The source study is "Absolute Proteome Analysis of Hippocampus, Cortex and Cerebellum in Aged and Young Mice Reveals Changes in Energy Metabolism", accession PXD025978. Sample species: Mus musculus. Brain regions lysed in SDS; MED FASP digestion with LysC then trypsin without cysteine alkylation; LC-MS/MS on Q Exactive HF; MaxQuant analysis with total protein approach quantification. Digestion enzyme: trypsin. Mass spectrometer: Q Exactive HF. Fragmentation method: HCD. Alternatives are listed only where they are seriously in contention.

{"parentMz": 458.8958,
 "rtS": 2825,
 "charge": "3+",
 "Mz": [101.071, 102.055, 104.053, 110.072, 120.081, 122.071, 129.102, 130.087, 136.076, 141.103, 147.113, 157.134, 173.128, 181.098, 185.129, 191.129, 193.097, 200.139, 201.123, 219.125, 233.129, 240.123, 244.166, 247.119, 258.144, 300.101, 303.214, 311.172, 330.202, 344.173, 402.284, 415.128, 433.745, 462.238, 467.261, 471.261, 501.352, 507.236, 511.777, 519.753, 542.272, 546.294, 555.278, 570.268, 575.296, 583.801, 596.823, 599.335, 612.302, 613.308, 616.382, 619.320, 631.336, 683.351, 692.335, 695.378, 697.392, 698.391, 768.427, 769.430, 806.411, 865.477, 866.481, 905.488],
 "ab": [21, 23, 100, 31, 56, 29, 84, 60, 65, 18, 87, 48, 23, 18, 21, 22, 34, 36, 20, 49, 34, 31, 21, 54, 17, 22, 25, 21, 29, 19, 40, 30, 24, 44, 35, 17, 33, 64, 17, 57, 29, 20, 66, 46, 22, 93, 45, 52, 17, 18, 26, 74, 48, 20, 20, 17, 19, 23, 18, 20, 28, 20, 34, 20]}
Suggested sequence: RYSYLTEPSMK
Reliability: 0.90
Modified residues: none
Elemental formula: C61H95N15O19S
Calculated mass: 1373.6649 Da
Precursor mass error: +0.5 ppm
Cleavages seen: 4 of 10
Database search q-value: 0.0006
Protein: 480-kDa ankyrinG (Ank3, W6PPR4)
Residues whose order the peaks leave open: R1-Y4, T6-E7, P8-M10
Fragment ions:
147.113 → y1
462.238 → y4
692.335 → y6
570.268 → b4
683.351 → b5
129.102 → y1-H2O
130.087 → y1-NH3
542.272 → a4
102.055 → imm E
104.053 → imm M
136.076 → imm Y